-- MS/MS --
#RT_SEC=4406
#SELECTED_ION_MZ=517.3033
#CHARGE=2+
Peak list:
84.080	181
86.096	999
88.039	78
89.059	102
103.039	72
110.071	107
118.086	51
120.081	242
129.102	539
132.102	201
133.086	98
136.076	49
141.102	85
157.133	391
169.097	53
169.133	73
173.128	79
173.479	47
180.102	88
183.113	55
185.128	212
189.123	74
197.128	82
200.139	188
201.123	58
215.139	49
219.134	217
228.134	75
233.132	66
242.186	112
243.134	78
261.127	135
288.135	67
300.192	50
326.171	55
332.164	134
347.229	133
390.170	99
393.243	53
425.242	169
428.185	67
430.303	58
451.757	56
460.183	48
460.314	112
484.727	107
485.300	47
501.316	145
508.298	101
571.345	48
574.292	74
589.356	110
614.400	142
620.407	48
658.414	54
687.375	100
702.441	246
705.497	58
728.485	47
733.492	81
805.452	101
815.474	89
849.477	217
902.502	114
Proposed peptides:
1. ALM(ox)LELKSL, confident, 99%
Elemental formula: C46H84N10O14S | Precursor mass error: +3.0 ppm | Matched intensity: 58% | Observed mass: 1032.592 Da | Stretches of unproven order: A1-L2
Assignments:
ion	m/z
Imm-L/I	86.096
a2	157.133
y6	702.441
y2	219.134
y7	849.477
b2	185.128
y1	132.102
Imm-K-17	84.080
y7^2+	425.242
internal LM(ox)	261.127
b3	332.164
y3	347.229
b8	902.502
y4	460.314
internal LK	242.186
y5	589.356
prec-18^2+	508.298
b6	687.375
internal M(ox)LE	390.170
b7	815.474
internal LE	243.134
b5	574.292
internal LM(ox)-28	233.132
y2-18	201.123
b8^2+	451.757
y7-64^2+	393.243
internal LE-28	215.139
y5-18	571.345
prec-64^2+	485.300

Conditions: Taxonomy: Homo sapiens. Recorded for this sample: run type: fraction series; strain: SK-N-MC expressing HLA-A*02:01; material: cells; health: Ewing sarcoma; treatment: interferon gamma; dose: 100 IU/mL; time: 24 h; extract: HLA class I peptides (bb7.2 immunoprecipitation); fraction: 2. Protease treatment was omitted before the peptides were measured. Precursors were fragmented using HCD; instrument: Orbitrap Fusion.